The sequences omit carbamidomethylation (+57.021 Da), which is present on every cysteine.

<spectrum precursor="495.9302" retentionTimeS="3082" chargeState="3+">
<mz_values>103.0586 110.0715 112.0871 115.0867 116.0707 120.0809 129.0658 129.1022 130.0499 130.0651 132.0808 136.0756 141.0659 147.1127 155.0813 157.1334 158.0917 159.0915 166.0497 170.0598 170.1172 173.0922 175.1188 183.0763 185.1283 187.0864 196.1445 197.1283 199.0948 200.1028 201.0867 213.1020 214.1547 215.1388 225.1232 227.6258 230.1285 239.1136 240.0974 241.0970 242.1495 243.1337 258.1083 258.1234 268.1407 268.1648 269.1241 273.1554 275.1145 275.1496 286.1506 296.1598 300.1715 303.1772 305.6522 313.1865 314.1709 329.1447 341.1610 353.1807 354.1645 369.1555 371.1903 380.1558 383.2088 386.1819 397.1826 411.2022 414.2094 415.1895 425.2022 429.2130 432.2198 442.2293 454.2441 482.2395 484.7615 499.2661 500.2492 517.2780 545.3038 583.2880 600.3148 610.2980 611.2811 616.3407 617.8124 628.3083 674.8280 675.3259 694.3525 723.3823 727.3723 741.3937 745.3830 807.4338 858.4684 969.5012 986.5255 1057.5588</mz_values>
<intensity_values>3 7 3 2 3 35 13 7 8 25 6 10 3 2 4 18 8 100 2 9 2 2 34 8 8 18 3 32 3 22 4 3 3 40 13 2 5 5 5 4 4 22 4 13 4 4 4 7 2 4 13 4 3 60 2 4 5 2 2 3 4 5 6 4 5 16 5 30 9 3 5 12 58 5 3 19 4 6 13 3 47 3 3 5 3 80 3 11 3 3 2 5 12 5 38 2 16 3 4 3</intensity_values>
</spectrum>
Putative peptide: ELWAQLEALEQR
Est. probability: 99%
PTMs: none; Theoretical neutral mass: 1484.7623 Da; Intensity explained: 74%; Bonds covered: 10 of 11; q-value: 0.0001; Stretches of unproven order: E1-L2
Marked peaks: 175.12 [y1 +R], 303.18 [y2 +Q], 432.22 [y3 +E], 545.30 [y4 +L], 273.16 [y4 2+], 616.34 [y5 +A], 745.38 [y6 +E], 858.47 [y7 +L], 986.53 [y8 +Q], 1057.56 [y9 +A], 243.13 [b2 +EL], 429.21 [b3 +W], 500.25 [b4 +A], 628.31 [b5 +Q], 741.39 [b6 +L], 158.09 [y1-NH3], 286.15 [y2-NH3], 414.21 [y3-H2O], 415.19 [y3-NH3], 727.37 [y6-H2O], 969.50 [y8-NH3], 484.76 [y8-H2O 2+], 225.12 [b2-H2O], 411.20 [b3-H2O], 482.24 [b4-H2O], 610.30 [b5-H2O], 611.28 [b5-NH3], 723.38 [b6-H2O], 215.14 [a2], 600.31 [a5], 157.13 [int. AL-CO], 173.09 [int. EA-CO], 183.08 [int. EA-H2O], 185.13 [int. AL], 200.10 [int. AQ], 201.09 [int. EA], 214.15 [int. QL-CO], 230.13 [int. WA-CO], 240.10 [int. EQ-H2O], 242.15 [int. QL], 258.11 [int. EQ], 258.12 [int. WA], 296.16 [int. LEA-H2O], 300.17 [int. LW], 313.19 [int. AQL], 314.17 [int. LEA], 353.18 [int. QLE-H2O], 371.19 [int. QLE], 386.18 [int. WAQ], 442.23 [int. AQLE], 499.27 [int. LWAQ], 112.09 [imm(R-NH3)], 159.09 [imm(W)]

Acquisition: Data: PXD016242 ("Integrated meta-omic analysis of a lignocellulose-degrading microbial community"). Sample details: organism: SEM1b microbial consortium (Ruminiclostridium thermocellum, Coprothermobacter proteolyticus, Methanothermobacter thermautotrophicus and others); material: cells from culture; medium: spruce cellulose medium; time: 23 h. Digestion of the proteins employed trypsin. Note that the data were acquired on Q Exactive with HCD fragmentation.